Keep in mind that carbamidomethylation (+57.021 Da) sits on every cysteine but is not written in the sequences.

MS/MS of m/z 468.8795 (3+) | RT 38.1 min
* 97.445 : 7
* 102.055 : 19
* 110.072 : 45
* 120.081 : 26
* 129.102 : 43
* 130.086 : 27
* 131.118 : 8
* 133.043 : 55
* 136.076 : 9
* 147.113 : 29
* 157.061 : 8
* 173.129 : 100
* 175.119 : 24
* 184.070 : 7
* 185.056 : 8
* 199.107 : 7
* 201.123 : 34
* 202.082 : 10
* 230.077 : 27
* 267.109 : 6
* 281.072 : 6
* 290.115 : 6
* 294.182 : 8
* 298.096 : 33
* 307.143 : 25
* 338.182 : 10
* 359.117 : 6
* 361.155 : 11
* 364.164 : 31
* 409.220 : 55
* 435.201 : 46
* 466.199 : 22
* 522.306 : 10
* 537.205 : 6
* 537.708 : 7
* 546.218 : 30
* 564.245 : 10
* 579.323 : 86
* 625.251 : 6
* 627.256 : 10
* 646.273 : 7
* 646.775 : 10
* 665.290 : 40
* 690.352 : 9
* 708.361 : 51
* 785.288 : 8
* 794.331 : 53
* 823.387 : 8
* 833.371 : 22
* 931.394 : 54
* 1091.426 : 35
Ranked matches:
#1 ISICHETEAGCK	99%
Monoisotopic mass: 1403.6173 Da
Mass error: -0.5 ppm
Bonds covered: 11 of 11
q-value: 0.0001
Stretches of unproven order: none
Identified fragments: 102.055 (Imm-E), 110.072 (Imm-H), 129.102 (y1-H2O+), 130.086 (y1-NH3+), 133.043 (Imm-C(cam)), 147.113 (y1+), 173.129 (a2+), 201.123 (b2+), 267.109 (internal HE), 290.115 (y2-NH3+), 298.096 (internal CH), 307.143 (y2+), 361.155 (internal SIC), 364.164 (y3+), 435.201 (y4+), 466.199 (y8++), 537.205 (y9-H2O++), 537.708 (y9-H2O++ M+1), 546.218 (y9++), 564.245 (y5+), 646.273 (y11++), 646.775 (y11++ M+1), 665.290 (y6+), 794.331 (y7+), 931.394 (y8+), 1091.426 (y9+)

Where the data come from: For digestion, trypsin was used. Instrument = Q Exactive Plus.